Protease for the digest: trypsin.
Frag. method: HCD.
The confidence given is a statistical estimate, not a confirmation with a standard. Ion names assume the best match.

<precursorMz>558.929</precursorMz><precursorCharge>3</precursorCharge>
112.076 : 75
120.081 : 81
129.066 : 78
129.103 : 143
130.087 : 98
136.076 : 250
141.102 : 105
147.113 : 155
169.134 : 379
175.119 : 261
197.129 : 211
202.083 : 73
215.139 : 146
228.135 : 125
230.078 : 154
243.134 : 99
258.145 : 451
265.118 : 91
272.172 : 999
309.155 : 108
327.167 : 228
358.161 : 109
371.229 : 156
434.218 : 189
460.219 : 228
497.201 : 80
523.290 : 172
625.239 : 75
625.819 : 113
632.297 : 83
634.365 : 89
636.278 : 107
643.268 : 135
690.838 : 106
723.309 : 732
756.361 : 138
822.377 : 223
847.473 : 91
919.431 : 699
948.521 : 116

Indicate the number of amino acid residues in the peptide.
A total of 15 residues.

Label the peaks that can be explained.
| m/z | ion |
|---|---|
| 175.119 | y(1) +R |
| 434.218 | y(3) +VC[+57.0215] |
| 636.278 | y(5) +SD |
| 723.309 | y(6) +S |
| 822.377 | y(7) +V |
| 919.431 | y(8) +P |
| 460.219 | y(8) 2+ |
| 230.078 | b(2) +ND |
| 643.268 | b(6) |
| 497.201 | b(5)-H2O |
| 202.083 | a(2) |
| 309.155 | internal PTQ-H2O |
| 327.167 | internal PTQ |

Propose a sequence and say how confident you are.
NDSPTQIPVSSDVC[+57.0215]R
Reliability: 99%
Alternative assignments: n/a

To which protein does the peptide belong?
TBC1 domain family member 15 (TBC1D15, Q8TC07), residues 673 to 687.

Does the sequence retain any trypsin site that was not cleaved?
No, none.